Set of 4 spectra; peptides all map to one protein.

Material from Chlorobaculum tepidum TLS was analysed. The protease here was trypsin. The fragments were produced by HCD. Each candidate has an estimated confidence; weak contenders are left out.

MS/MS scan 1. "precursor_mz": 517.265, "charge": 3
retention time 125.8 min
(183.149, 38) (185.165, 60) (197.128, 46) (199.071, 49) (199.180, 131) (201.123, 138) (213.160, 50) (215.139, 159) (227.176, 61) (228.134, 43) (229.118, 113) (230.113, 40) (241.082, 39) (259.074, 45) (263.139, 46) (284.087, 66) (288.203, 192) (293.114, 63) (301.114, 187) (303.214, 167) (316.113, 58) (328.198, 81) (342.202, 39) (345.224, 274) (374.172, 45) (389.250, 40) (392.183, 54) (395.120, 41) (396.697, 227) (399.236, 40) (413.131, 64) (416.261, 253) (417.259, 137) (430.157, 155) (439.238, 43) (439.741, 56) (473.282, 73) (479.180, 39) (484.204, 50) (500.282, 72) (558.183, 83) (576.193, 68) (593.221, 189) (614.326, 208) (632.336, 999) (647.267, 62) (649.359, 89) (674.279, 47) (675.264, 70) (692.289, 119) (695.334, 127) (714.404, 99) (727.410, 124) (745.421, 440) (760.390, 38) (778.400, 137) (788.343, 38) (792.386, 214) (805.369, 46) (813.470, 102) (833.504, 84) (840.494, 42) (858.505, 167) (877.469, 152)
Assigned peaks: 288.20 [y2 +LR], 345.22 [y3 +G], 416.26 [y4 +A], 632.34 [y6 +DT], 745.42 [y7 +I], 858.51 [y8 +L], 301.11 [b3 +NGE], 430.16 [b4 +E], 593.22 [b5 +Y], 692.29 [b6 +V], 805.37 [b7 +L], 328.20 [y3-NH3], 399.24 [y4-NH3], 500.28 [y5-NH3], 614.33 [y6-H2O], 727.41 [y7-H2O], 840.49 [y8-H2O], 284.09 [b3-NH3], 413.13 [b4-NH3], 576.19 [b5-NH3], 674.28 [b6-H2O], 675.26 [b6-NH3], 788.34 [b7-NH3], 185.17 [int. VL-CO], 199.18 [int. LI-CO], 201.12 [int. ID-CO], 213.16 [int. VL], 227.18 [int. LI], 229.12 [int. ID], 230.11 [int. TAG], 263.14 [int. YV], 293.11 [int. EY], 316.11 [int. GEE], 342.20 [int. LID], 374.17 [int. EYV-H2O], 392.18 [int. EYV], 479.18 [int. GEEY]
Candidates:
  NGEEYVLIDTAGLR [99%]

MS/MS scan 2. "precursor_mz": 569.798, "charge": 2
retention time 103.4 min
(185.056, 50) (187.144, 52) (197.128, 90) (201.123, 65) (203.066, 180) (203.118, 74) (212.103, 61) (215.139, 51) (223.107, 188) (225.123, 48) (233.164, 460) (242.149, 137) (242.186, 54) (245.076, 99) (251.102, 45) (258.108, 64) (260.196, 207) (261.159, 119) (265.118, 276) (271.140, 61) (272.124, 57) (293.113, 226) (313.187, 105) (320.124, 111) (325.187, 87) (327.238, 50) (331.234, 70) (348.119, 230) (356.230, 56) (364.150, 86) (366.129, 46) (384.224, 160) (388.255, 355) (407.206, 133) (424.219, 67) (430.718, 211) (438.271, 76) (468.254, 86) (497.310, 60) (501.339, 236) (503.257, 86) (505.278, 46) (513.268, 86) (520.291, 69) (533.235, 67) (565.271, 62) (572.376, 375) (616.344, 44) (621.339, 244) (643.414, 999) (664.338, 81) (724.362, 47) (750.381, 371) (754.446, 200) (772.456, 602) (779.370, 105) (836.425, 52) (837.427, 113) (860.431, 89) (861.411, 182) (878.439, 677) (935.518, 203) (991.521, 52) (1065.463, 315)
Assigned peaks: 407.21 [y3 +TMR], 520.29 [y4 +L], 621.34 [y5 +T], 750.38 [y6 +E], 878.44 [y7 +Q], 991.52 [y8 +L], 261.16 [b2 +FL], 860.43 [y7-H2O], 861.41 [y7-NH3], 430.72 [y7-H2O(2+)], 233.16 [a2]
Candidates:
  FLQETLTMR [98%]
Another precursor seems to contribute: DSYEAALGALK [z=2] - 203.07 [b2], 260.20 [y2], 331.23 [y3], 366.13 [b3], 388.26 [y4], 501.34 [y5], 572.38 [y6], 643.41 [y7], 772.46 [y8], 935.52 [y9]

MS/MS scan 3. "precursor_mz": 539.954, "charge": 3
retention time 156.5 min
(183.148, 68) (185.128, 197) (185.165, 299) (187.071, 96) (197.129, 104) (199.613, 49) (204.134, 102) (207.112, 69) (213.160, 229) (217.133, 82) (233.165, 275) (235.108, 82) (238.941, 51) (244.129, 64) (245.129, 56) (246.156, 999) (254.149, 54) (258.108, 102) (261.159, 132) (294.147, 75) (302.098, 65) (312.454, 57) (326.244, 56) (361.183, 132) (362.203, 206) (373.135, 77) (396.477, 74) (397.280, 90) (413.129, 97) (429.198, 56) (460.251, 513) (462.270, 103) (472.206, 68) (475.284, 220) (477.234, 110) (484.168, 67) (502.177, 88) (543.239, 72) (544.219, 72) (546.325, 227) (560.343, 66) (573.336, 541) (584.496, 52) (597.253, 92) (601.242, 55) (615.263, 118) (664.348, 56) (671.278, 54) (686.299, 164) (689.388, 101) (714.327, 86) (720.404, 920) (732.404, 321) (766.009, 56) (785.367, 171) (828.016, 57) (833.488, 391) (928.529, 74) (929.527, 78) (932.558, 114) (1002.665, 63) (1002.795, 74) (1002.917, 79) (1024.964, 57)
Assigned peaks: 246.16 [y2 +AR], 361.18 [y3 +D], 460.25 [y4 +V], 573.34 [y5 +I], 720.40 [y6 +F], 833.49 [y7 +I], 932.56 [y8 +V], 185.13 [b2 +AI], 429.20 [b4 +ED], 615.26 [b6 +AD], 686.30 [b7 +A], 785.37 [b8 +V], 597.25 [b6-H2O], 187.07 [int. DA], 233.17 [int. IF-CO], 258.11 [int. ADA], 261.16 [int. IF], 302.10 [int. DAD], 373.14 [int. DADA]
Candidates:
  AIEDADAVIFIVDAR [99%]
Another precursor seems to contribute: LVIAYEPVWAIGTGK [z=3] - 204.13 [y2], 213.16 [b2], 326.24 [b3], 362.20 [y4], 397.28 [b4], 475.28 [y5], 546.33 [y6], 560.34 [b5], 689.39 [b6], 732.40 [y7], 928.53 [y9]

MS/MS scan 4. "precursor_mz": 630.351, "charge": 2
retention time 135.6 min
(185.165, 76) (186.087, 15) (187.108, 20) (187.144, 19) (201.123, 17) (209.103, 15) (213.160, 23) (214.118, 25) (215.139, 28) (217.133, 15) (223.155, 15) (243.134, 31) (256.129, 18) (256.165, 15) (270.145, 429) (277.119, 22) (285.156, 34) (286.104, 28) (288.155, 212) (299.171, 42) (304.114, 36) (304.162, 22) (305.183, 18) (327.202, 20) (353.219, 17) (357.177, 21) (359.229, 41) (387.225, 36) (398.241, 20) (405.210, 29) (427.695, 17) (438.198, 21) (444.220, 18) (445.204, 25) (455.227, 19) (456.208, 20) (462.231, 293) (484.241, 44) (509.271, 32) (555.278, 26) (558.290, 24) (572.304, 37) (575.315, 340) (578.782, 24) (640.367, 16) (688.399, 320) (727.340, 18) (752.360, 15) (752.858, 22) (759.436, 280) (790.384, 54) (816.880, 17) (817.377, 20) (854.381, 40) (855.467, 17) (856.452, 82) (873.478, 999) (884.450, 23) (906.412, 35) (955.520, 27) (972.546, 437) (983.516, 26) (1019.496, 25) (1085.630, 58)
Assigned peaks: 304.16 [y2 +ER], 405.21 [y3 +T], 462.23 [y4 +G], 575.32 [y5 +L], 688.40 [y6 +L], 759.44 [y7 +A], 873.48 [y8 +N], 972.55 [y9 +V], 1085.63 [y10 +L], 288.16 [b3 +SSL], 387.23 [b4 +V], 572.30 [b6 +NA], 444.22 [y4-H2O], 445.20 [y4-NH3], 558.29 [y5-NH3], 855.47 [y8-H2O], 856.45 [y8-NH3], 955.52 [y9-NH3], 270.15 [b3-H2O], 484.24 [b5-NH3], 555.28 [b6-NH3], 359.23 [a4], 185.17 [int. LV-CO], 186.09 [int. NA], 201.12 [int. SL], 213.16 [int. LV], 214.12 [int. VN], 285.16 [int. VNA], 299.17 [int. NAL], 327.20 [int. LVN], 398.24 [int. LVNA]
Candidates:
  SSLVNALLGTER [99%]
Another precursor seems to contribute: AALEFEAHLMEHGFGTK [z=3] - 256.17 [b3], 305.18 [y3], 509.27 [y5], 906.41 [y8], 1019.50 [y9]

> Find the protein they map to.
GTPase Der (der, Q8KBK3).

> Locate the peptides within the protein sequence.
AIEDADAVIFIVDAR (78-92), SSLVNALLGTER (191-202), NGEEYVLIDTAGLR (223-236), FLQETLTMR (364-372).

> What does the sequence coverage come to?
Coverage: 50 of 437 residues, 11%.